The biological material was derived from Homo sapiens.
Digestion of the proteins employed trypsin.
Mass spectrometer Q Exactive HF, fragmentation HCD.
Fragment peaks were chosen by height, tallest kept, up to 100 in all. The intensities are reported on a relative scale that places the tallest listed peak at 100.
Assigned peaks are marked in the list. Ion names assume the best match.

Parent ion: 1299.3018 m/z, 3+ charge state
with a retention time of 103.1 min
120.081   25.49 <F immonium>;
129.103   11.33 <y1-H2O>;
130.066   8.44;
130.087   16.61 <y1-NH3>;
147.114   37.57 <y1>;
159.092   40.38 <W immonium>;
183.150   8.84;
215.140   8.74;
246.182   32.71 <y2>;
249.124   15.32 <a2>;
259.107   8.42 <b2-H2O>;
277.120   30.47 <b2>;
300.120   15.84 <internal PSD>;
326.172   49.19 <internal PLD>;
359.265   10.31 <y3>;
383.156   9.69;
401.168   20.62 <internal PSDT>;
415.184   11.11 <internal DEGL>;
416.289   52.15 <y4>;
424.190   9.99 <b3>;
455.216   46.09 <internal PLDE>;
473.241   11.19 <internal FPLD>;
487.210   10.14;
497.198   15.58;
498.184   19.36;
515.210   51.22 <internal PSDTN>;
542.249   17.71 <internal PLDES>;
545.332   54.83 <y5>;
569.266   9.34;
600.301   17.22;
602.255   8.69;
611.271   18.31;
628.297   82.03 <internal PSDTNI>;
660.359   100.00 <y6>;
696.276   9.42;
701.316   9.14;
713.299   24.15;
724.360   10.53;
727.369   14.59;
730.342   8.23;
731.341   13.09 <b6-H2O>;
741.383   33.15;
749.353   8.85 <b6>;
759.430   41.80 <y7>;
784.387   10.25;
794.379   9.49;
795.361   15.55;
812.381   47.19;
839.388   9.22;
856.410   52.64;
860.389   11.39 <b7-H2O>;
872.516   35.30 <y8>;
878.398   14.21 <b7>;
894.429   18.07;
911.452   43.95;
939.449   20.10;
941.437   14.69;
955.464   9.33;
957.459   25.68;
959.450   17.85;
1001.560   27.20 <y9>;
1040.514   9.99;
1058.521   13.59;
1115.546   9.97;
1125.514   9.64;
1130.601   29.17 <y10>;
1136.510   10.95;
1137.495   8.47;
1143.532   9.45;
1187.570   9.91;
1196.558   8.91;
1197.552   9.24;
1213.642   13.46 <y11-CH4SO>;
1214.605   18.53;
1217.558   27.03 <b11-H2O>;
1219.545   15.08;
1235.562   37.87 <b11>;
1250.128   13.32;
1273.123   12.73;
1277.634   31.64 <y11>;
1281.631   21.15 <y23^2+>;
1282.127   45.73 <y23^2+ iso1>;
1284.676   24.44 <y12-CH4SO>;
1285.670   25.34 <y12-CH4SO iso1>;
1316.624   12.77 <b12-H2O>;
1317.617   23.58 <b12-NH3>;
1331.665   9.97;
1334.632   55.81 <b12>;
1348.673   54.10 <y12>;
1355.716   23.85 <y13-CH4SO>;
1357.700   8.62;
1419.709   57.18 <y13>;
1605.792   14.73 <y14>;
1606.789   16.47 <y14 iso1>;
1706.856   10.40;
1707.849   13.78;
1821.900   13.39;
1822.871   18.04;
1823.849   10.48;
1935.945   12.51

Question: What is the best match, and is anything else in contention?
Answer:
  EFFPLDESGNVVPSDTNILDTWAAM[+15.9949]EELVDEGLVK | 99%

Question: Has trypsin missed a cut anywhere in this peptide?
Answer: Zero missed sites.

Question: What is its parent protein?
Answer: Aldo-keto reductase family 1 member B1 (AKR1B1, P15121), residues 121 to 155.

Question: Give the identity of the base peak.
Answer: The ion observed at m/z 660.359 is y6. It represents the last 6 residues (DEGLVK), charge 1+.